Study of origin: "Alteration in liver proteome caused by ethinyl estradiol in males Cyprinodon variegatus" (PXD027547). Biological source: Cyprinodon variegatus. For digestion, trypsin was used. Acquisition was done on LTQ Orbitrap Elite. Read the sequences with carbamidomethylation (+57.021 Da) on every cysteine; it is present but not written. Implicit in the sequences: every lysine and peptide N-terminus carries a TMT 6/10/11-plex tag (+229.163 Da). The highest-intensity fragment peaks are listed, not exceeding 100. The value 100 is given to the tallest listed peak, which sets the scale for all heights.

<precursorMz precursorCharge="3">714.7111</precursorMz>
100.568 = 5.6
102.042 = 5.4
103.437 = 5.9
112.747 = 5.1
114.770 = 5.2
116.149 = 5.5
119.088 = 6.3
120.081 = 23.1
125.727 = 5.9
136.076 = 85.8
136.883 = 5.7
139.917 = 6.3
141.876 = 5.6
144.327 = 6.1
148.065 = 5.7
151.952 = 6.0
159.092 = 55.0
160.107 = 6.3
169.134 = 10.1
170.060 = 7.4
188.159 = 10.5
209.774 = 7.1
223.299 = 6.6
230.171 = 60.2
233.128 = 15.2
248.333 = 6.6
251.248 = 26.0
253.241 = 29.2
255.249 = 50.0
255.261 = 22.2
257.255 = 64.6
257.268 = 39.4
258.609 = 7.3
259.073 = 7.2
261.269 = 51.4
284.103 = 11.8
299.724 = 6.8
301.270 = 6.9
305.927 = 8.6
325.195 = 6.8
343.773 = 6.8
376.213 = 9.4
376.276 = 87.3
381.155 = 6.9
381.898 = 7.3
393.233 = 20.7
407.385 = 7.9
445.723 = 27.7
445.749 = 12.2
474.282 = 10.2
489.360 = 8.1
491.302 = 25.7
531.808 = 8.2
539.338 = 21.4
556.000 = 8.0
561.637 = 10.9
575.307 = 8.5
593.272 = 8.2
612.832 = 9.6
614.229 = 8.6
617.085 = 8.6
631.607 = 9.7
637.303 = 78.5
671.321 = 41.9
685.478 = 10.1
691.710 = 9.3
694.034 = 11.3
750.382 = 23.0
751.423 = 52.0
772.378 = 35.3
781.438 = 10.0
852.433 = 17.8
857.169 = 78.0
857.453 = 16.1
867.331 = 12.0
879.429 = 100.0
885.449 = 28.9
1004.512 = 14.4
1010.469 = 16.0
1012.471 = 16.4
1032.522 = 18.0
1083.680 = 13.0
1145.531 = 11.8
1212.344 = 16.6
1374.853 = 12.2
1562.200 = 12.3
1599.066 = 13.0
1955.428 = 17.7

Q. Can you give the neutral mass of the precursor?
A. From (m/z − 1.00728) × 3 we get 2141.111 Da.

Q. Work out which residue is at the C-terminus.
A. K (lysine).

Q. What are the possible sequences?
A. {"YYDTIFYPVPYDK": "confident"}

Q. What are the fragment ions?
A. 376.28 y1, 136.08 immonium Y, 230.17 intact tag, 751.42 y4, 671.32 b3, 772.38 b4, 885.45 b5, 491.30 y2, 120.08 immonium F, 393.23 b1, 1032.52 b6, 376.21 y4(2+)